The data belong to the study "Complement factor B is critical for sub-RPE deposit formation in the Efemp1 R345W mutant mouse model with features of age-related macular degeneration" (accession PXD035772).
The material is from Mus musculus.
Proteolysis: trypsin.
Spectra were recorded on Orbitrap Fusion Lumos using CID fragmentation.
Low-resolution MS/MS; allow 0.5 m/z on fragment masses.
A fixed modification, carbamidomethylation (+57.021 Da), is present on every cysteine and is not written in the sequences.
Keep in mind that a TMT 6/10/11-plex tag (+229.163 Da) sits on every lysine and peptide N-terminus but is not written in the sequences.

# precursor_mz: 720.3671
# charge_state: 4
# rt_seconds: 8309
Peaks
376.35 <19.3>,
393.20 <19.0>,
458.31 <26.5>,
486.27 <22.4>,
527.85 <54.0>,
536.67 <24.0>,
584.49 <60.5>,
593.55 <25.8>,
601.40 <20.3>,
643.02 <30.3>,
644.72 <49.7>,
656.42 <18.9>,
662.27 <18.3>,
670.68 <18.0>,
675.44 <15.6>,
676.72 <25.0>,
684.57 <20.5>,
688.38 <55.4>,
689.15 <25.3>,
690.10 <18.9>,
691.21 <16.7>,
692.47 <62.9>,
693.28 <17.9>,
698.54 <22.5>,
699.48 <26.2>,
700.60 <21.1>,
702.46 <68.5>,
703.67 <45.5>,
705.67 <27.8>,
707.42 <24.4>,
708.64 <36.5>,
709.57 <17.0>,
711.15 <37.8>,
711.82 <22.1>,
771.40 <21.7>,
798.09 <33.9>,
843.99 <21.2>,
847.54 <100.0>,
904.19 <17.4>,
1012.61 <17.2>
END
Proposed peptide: FSHLAADTIVN(+0.98)GAATSHLAPTDPADR
Posterior probability: 0.75
Measured neutral mass: 2877.439 Da
Fragment annotation: 393.20 (b5^2) | 458.31 (y4) | 486.27 (b7^2) | 593.55 (b9^2) | 601.40 (b3) | 643.02 (b10^2) | 676.72 (y13^2) | 711.82 (y14^2) | 771.40 (y7) | 798.09 (y16^2) | 847.54 (y17^2) | 904.19 (y18^2)